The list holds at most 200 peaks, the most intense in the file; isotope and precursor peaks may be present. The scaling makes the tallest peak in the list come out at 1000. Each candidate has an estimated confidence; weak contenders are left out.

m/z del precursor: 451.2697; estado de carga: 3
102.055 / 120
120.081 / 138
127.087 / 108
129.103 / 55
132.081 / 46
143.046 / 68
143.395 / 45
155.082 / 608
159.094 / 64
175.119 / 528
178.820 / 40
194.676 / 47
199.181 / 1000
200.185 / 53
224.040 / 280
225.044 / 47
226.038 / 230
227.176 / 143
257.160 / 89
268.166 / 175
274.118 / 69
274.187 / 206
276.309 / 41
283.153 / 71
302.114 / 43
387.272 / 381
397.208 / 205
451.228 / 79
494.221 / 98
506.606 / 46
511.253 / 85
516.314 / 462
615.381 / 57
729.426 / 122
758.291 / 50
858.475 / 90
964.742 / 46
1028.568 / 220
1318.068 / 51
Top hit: LIPGLENVEIVR [99%]
PTMs: none; Elemental formula: C61H106N16O18; Calculated monoisotopic mass: 1350.7871 Da; Error: +0.1 ppm; Matched intensity: 74%; From protein: Methylenetetrahydrofolate--tRNA-(uracil-5-)-methyltransferase TrmFO (trmFO, P39815); Location: 295-306; Precursor neutral mass: 1350.787 Da; Residues the ladder does not order: G4-L5
Explained peaks:
| m/z | ion |
|---|---|
| 175.119 | y1 |
| 274.187 | y2 |
| 387.272 | y3 |
| 516.314 | y4 |
| 615.381 | y5 |
| 729.426 | y6 |
| 858.475 | y7 |
| 1028.568 | y9 |
| 227.176 | b2 |
| 257.160 | y2-NH3 |
| 199.181 | a2 |
| 127.087 | int PG-CO |
| 155.082 | int PG |
| 268.166 | int IPG |
| 397.208 | int PGLE |
| 511.253 | int PGLEN |
| 102.055 | imm(E) |
| 200.185 | a2 M+1 |

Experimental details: Sample: Bacillus subtilis subsp. subtilis str. 168. Sample details: strain: 168. Enzyme: trypsin. The instrument used was Q Exactive.